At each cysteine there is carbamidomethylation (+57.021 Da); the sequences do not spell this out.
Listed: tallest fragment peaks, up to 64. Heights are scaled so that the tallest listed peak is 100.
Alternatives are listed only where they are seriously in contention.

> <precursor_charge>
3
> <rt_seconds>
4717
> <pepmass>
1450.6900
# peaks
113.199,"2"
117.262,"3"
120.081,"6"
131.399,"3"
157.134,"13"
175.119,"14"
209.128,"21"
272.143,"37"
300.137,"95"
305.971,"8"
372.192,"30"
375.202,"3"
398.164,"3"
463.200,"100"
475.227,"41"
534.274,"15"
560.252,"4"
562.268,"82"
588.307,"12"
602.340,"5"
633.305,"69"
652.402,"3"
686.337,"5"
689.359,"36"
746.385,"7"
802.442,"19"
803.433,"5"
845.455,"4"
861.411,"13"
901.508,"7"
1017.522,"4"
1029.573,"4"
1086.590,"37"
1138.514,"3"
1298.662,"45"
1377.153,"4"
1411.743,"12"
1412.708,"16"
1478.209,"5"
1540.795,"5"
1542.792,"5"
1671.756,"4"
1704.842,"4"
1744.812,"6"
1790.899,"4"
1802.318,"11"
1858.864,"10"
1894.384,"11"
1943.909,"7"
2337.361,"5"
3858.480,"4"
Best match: LCYVALDFEQEMATVASSSSLEKSYELPDGQVITIGNER, 90%
Elemental formula: C188H297N47O67S2
Error: -5.5 ppm
Share of listed intensity explained: 29%
Backbone bonds with an ion: 13 of 38
Protein match: POTE ankyrin domain family member F (POTEF, A5A3E0)
Species: Homo sapiens
Marked peaks: {"imm F": 120.081, "y1": 175.119, "int. PDGQ": 398.164, "y4": 475.227, "y5": 588.307, "y6": 689.359, "y7": 802.442, "y8": 901.508, "y9": 1029.573, "y10": 1086.590, "y12": 1298.662, "y13": 1411.743, "y14": 1540.795, "b14": 1671.756, "y16": 1790.899}

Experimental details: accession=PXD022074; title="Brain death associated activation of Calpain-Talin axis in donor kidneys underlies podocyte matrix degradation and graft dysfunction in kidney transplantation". Material from Homo sapiens was analysed. Experimental condition: run type: fraction series; material: kidney cortex biopsy, pooled; fraction: gel slice 15. Digestion enzyme: trypsin. The measurements were made on Q Exactive HF.